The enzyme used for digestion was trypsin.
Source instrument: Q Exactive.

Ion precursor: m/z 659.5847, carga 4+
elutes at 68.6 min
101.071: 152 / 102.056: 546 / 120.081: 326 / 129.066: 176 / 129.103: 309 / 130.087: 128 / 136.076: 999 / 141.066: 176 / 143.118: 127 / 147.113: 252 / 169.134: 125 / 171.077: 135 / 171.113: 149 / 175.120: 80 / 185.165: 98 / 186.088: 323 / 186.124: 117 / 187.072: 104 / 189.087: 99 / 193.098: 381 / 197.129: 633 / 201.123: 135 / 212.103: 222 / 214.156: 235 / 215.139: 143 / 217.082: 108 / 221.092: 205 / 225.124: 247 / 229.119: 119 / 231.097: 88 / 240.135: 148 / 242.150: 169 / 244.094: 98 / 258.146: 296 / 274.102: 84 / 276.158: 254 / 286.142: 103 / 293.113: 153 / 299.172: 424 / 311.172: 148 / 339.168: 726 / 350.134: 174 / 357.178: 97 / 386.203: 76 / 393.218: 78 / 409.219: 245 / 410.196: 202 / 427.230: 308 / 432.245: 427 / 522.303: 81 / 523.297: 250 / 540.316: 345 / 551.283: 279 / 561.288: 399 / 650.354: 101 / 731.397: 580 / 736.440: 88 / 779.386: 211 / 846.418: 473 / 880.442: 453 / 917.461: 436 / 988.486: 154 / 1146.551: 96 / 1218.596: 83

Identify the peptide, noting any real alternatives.
QIGQILTSEGYEVAGTAADGLEGVEK 99%

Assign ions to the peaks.
- 147.113: y1
- 276.158: y2
- 432.245: y4
- 561.288: y5
- 731.397: y7
- 846.418: y8
- 917.461: y9
- 988.486: y10
- 1146.551: y12
- 242.150: b2
- 299.172: b3
- 427.230: b4
- 540.316: b5
- 129.103: y1-H2O
- 130.087: y1-NH3
- 258.146: y2-H2O
- 225.124: b2-NH3
- 409.219: b4-H2O
- 522.303: b5-H2O
- 736.440: b7-H2O
- 101.071: a1
- 214.156: a2
- 129.066: int AG
- 143.118: int IG-CO
- 171.077: int TS-H2O
- 171.113: int IG
- 186.088: int GQ
- 187.072: int EG
- 189.087: int TS
- 193.098: int GY-CO
- 197.129: int LT-H2O
- 201.123: int EV-CO
- 215.139: int LT
- 217.082: int SE
- 221.092: int GY
- 229.119: int EV
- 244.094: int ADG
- 274.102: int SEG
- 286.142: int DGL
- 293.113: int YE
- 350.134: int EGY
- 357.178: int EVAG
- 102.056: E immonium
- 136.076: Y immonium

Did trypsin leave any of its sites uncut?
None.

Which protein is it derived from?
Chemotaxis protein CheY (cheY, A0A0B7GSC5, Treponema phagedenis), residues 39 to 64.

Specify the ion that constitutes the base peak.
The ion at m/z 136.076 is Y immonium, corresponding to the immonium ion of tyrosine.

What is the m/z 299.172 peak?
The peak at m/z 299.172 is b3: the first 3 residues (QIG), charge 1+.